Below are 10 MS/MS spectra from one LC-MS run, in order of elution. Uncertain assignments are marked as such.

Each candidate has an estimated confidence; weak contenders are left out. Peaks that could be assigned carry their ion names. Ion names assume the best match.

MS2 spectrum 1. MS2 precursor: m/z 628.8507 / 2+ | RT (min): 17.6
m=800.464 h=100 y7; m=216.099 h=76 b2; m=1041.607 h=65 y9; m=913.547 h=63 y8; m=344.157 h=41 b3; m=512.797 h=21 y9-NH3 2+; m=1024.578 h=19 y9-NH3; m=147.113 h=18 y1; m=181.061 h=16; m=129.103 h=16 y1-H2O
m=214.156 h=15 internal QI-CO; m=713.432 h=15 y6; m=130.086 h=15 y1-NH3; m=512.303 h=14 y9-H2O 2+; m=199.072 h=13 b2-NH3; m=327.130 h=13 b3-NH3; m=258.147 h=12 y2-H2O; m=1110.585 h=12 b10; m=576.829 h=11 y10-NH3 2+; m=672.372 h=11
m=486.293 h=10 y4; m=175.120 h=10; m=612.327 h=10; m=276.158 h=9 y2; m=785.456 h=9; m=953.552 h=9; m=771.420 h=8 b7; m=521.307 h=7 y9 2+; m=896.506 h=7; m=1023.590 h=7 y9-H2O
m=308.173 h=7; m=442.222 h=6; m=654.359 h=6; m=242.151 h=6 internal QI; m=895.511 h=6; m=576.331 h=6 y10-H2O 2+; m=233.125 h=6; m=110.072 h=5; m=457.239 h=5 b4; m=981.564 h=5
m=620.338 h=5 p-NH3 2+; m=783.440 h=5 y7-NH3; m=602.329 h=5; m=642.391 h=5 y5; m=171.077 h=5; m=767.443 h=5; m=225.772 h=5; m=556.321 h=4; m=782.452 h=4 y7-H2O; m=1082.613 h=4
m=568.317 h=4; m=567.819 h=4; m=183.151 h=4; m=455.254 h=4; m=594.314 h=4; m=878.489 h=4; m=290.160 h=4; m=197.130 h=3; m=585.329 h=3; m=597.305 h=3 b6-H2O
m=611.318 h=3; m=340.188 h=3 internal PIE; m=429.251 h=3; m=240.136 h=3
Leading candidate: SQQISARPIEK
Estimated confidence: firm
Modifications: none
Backbone bonds with an ion: 8 of 10

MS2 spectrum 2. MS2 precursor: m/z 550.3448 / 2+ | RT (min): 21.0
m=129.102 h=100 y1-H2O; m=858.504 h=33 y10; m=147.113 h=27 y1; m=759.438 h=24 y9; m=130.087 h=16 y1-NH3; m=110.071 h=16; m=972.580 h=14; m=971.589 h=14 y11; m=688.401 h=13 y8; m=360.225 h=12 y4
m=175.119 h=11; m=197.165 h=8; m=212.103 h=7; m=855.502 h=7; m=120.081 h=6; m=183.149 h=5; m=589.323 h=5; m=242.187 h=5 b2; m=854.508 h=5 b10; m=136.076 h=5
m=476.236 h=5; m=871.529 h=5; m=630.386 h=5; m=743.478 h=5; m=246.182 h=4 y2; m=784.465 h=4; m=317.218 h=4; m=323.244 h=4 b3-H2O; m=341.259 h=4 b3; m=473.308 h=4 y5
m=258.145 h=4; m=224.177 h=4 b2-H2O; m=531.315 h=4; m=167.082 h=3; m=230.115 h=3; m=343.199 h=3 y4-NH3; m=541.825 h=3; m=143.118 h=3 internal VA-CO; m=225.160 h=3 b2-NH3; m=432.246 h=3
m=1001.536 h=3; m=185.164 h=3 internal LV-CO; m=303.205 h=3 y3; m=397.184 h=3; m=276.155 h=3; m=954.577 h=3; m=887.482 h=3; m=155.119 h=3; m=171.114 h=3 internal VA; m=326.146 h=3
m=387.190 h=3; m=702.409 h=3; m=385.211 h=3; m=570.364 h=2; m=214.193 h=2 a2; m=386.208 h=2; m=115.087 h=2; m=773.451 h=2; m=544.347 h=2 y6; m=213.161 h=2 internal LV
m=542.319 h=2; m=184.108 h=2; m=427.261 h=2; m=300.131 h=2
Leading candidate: KLVAGSAIGGVK
Estimated confidence: firm
Modifications: none
Backbone bonds with an ion: 10 of 11

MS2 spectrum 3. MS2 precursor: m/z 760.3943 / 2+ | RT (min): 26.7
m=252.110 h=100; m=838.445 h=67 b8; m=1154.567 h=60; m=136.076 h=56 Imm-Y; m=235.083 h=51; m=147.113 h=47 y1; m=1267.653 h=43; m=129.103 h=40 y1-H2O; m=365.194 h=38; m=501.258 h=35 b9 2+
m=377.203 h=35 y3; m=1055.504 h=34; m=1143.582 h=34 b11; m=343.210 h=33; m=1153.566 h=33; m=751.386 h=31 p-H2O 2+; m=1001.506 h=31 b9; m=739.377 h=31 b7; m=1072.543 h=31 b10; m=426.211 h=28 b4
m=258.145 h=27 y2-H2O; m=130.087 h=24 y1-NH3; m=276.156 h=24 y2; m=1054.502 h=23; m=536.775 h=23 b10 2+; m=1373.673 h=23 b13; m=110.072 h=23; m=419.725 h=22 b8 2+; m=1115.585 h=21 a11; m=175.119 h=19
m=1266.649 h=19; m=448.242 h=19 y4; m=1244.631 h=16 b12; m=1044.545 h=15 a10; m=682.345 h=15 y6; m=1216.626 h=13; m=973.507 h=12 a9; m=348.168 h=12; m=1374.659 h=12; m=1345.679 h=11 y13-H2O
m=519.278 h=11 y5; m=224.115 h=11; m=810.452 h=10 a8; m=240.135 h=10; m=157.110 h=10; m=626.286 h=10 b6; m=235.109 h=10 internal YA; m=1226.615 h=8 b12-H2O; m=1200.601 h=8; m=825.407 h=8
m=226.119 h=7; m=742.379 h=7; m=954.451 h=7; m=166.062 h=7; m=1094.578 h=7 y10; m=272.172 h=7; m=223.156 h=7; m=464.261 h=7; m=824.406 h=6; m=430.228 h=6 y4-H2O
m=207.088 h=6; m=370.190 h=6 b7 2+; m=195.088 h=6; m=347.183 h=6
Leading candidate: RPGDAEIVYAATEK
Estimated confidence: firm
Modifications: none
Backbone bonds with an ion: 9 of 13

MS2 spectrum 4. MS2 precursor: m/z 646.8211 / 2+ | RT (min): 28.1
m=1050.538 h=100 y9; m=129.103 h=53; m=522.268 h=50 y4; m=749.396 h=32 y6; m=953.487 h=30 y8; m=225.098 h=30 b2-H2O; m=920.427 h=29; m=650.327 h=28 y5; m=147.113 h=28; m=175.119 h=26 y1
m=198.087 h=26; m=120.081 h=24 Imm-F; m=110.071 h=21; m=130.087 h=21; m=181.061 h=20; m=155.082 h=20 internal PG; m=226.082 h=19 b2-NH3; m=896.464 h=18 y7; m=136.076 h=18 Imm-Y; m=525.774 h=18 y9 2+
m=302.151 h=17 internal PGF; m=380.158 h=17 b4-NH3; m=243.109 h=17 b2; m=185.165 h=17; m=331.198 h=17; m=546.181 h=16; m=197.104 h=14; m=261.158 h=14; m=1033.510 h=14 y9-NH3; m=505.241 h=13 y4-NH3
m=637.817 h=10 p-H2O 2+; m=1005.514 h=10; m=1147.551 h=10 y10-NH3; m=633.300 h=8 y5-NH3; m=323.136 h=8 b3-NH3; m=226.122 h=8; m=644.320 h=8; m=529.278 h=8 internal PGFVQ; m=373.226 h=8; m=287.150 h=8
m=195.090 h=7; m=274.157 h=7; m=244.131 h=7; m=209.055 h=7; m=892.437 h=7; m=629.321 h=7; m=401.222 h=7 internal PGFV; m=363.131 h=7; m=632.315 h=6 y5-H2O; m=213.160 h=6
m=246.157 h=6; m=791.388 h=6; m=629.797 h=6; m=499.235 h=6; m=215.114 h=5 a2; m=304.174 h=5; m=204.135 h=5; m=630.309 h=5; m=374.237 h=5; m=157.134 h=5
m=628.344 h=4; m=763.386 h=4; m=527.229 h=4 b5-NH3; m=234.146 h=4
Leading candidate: QNPGFVQPSYR
Estimated confidence: firm
Modifications: none
Backbone bonds with an ion: 7 of 10

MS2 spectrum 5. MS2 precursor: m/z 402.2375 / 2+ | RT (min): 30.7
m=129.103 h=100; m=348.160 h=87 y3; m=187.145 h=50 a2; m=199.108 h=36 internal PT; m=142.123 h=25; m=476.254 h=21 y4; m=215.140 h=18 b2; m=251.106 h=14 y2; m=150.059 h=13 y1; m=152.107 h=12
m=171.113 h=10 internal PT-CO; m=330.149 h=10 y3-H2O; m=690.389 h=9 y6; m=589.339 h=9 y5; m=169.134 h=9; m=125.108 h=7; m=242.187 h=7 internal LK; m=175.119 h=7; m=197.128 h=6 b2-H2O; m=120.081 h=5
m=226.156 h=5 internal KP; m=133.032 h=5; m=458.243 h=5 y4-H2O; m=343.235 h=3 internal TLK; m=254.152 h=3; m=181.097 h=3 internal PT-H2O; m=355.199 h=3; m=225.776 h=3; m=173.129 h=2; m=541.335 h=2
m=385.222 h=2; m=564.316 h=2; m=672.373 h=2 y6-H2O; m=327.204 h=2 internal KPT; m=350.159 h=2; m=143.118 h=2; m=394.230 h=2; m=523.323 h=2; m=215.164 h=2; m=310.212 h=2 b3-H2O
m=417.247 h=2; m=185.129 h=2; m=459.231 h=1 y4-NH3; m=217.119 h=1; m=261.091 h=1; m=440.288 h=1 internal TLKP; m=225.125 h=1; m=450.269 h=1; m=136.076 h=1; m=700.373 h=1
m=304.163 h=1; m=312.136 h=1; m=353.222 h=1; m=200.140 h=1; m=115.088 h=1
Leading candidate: LTLKPTM
Estimated confidence: firm
Modifications: none
Backbone bonds with an ion: 6 of 6

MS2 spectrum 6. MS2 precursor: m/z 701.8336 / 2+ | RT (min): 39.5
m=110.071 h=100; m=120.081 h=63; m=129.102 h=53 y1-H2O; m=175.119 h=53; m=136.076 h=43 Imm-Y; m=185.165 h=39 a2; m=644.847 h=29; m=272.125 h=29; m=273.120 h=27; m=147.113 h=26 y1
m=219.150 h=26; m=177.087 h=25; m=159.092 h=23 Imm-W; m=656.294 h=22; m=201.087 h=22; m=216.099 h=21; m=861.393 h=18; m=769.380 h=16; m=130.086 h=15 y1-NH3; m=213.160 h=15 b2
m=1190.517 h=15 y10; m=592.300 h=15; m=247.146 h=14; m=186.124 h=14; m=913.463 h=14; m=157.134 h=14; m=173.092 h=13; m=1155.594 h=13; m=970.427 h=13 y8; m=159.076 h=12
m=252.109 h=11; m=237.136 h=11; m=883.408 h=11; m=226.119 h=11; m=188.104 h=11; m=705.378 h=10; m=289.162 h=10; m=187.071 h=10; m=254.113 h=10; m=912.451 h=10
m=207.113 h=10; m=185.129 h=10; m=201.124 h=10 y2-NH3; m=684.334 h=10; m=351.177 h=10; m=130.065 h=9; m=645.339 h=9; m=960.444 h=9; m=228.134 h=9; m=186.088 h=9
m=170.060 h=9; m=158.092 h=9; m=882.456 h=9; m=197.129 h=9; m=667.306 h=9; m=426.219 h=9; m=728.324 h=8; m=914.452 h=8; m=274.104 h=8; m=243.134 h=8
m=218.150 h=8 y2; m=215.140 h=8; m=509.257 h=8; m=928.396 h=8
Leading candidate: VLGYSSNDWYAK
Estimated confidence: good
Modifications: none
Backbone bonds with an ion: 4 of 11

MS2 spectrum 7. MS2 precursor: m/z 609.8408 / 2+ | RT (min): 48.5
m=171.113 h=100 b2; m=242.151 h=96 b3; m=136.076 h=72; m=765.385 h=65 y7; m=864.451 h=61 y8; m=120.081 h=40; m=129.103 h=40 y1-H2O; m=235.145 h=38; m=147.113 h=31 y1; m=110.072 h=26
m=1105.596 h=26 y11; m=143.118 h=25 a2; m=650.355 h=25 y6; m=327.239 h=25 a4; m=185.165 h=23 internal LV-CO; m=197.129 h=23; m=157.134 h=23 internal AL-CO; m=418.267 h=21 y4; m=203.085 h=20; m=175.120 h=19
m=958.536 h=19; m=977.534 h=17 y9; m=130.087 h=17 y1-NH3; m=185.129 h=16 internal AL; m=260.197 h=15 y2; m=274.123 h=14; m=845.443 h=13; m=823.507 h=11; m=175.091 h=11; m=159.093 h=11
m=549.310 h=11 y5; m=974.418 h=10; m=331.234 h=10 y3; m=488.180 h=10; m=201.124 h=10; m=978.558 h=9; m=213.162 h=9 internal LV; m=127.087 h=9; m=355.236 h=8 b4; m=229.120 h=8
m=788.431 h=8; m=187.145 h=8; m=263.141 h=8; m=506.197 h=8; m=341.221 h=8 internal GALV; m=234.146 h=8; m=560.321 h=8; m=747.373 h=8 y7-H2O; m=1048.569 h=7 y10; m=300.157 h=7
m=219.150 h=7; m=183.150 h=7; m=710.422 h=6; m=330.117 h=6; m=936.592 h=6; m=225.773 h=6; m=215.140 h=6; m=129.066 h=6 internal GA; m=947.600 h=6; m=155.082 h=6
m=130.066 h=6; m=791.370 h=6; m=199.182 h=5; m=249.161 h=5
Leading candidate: LGALVDTMSALK
Estimated confidence: firm
Modifications: none
Backbone bonds with an ion: 11 of 11

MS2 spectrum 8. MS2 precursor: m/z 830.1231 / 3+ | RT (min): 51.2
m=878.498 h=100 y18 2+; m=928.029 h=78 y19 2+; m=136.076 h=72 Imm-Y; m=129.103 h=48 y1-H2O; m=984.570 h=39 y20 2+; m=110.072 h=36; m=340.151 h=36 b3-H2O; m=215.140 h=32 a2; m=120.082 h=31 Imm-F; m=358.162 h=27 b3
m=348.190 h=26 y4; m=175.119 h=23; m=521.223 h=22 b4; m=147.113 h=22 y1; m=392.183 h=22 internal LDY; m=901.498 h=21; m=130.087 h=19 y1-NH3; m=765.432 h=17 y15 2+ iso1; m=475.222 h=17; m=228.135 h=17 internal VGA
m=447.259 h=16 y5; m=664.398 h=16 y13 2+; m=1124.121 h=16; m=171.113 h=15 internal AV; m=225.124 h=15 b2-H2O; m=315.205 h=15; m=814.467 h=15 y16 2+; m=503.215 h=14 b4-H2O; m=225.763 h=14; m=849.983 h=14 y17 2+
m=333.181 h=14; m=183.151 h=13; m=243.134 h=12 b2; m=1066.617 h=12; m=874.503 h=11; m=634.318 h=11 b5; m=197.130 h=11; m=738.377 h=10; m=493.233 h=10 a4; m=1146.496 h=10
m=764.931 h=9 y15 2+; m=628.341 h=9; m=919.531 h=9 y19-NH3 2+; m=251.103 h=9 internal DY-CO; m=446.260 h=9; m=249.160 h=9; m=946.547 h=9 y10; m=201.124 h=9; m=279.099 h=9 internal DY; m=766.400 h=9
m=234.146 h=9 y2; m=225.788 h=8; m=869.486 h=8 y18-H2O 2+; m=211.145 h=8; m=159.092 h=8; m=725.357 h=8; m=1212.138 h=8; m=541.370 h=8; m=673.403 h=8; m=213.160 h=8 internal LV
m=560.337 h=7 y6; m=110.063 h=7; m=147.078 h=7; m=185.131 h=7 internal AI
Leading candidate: ELDYLVGAVSNPKRPFAAIVGGSK
Estimated confidence: firm
Modifications: none
Backbone bonds with an ion: 15 of 23

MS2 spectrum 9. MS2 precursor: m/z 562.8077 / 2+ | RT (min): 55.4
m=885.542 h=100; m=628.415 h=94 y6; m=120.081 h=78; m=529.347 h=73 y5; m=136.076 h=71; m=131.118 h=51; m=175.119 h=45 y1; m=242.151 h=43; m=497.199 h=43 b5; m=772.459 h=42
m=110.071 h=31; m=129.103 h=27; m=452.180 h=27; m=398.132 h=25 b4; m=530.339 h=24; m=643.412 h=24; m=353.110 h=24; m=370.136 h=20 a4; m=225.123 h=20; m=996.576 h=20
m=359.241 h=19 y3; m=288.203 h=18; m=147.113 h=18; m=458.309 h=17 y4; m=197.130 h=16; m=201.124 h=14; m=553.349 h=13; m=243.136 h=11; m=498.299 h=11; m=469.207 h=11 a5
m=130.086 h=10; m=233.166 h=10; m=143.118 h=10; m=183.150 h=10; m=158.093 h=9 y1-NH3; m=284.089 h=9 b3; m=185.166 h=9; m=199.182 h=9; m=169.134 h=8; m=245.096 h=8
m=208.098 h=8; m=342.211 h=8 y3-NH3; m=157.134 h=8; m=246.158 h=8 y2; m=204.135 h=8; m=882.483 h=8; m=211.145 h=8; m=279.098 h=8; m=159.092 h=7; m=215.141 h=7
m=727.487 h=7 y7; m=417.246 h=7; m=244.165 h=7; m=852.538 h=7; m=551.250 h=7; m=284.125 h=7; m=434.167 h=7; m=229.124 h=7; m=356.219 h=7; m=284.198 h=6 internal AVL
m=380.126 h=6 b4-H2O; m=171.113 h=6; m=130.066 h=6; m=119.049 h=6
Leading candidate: (pyro)-QGDNVVAVLAR
Estimated confidence: firm
Modifications: cyclisation to pyroglutamate on the N-terminus
Backbone bonds with an ion: 8 of 10

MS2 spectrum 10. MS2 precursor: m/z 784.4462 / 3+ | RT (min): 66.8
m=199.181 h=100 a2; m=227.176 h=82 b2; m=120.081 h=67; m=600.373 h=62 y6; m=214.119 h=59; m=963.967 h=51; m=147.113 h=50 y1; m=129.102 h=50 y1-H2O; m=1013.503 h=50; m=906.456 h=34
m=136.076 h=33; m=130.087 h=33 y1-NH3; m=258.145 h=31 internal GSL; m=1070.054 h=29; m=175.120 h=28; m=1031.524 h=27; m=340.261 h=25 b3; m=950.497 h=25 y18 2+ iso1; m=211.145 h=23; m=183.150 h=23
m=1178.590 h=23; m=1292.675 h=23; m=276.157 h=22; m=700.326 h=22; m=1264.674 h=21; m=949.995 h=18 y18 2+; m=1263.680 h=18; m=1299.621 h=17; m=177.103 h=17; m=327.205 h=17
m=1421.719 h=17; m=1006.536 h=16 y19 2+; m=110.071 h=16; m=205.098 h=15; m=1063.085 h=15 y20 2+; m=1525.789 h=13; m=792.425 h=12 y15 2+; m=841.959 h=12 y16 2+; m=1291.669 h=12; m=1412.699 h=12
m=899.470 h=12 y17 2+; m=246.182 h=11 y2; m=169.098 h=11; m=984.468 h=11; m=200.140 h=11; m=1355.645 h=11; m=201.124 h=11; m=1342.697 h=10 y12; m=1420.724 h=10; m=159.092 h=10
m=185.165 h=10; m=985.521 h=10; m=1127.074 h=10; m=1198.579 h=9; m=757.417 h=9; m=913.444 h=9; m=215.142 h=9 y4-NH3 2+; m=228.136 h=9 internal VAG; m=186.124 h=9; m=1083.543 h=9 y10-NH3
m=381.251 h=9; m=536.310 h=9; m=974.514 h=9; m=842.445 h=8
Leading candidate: LILLTDVAGILEDRNDPGSLVK
Estimated confidence: tentative
Could also be: LLLLTDVAGILEDRNDPGSLVK - tentative
These differ only by I and L, which have the same mass.

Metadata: Proteins were proteolysed with trypsin. Fragmentation mode: HCD.